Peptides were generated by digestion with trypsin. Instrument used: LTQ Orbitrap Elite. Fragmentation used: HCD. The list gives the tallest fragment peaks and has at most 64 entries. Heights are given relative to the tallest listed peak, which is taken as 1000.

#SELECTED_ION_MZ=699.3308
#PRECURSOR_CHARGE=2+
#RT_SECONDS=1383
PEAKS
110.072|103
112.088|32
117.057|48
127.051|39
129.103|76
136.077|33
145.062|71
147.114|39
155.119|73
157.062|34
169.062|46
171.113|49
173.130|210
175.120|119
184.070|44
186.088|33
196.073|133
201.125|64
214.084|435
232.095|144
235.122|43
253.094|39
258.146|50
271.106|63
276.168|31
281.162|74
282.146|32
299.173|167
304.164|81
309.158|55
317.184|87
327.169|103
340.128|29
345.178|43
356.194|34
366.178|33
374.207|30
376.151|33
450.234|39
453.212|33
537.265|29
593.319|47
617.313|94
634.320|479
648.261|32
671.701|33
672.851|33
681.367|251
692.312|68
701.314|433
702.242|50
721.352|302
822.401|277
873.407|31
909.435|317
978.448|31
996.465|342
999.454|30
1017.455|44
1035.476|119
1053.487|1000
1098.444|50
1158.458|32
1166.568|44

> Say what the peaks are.
y1 +R at 175.120, y2 +T at 276.168, y4 +SS at 450.234, y5 +S at 537.265, y6 +P at 634.320, y7 +S at 721.352, y8 +T at 822.401, y9 +S at 909.435, y10 +S at 996.465, y11 +G at 1053.487, y12 +I at 1166.568, b2 +GS at 145.062, b3 +S at 232.095, b4 +I at 345.178, y10-18 at 978.448, b2-18 at 127.051, b3-18 at 214.084, b4-18 at 327.169, b12-18 at 1017.455, a4 at 317.184, internal IG at 171.113, internal SI-28 at 173.130, internal SI at 201.125, internal SIG at 258.146, imm R-17 at 112.088

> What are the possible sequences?
GSSIGSSTSPSSSTR
Confidence in the match: 0.99
Also possible: none

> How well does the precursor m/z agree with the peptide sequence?
Error +2.9 ppm vs. calculated m/z 699.3288.

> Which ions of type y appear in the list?
y1, y2, y4, y5, y6, y7, y8, y9, y10, y11 and y12.

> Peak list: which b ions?
b2, b3 and b4.